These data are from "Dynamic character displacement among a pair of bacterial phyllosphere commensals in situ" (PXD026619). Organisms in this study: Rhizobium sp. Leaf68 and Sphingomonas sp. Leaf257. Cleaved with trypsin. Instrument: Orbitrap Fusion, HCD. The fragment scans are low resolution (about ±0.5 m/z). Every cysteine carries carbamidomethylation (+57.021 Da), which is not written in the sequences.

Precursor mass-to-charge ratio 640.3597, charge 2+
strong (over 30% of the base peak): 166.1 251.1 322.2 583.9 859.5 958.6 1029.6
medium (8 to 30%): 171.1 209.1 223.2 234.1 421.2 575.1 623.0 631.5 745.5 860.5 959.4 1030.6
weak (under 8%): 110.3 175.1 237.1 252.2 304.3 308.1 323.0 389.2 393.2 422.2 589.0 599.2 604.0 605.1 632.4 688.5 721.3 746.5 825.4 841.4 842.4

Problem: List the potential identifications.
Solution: IHAVNGGLELTR
How sure: 99%

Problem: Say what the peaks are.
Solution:
1029.6,y10
251.1,b2
583.9,y11²⁺
322.2,b3
958.6,y9
859.5,y8
234.1,b2-NH3
1030.6,y10 isotope
745.5,y7
575.1,y11-H2O²⁺
223.2,a2
421.2,b4
959.4,y9 isotope
860.5,y8 isotope
746.5,y7 isotope
688.5,y6
175.1,y1
841.4,y8-H2O
389.2,y3
110.3,imm H
422.2,b4 isotope
393.2,a4
304.3,b3-H2O

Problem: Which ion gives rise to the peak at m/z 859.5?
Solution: Peak m/z 859.5 -> y8: the last 8 residues (NGGLELTR), charge 1+.

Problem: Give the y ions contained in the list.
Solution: y1, y3, y6, y7, y8, y9, y10 and y11.

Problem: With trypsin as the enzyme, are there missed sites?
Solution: No missed cleavages.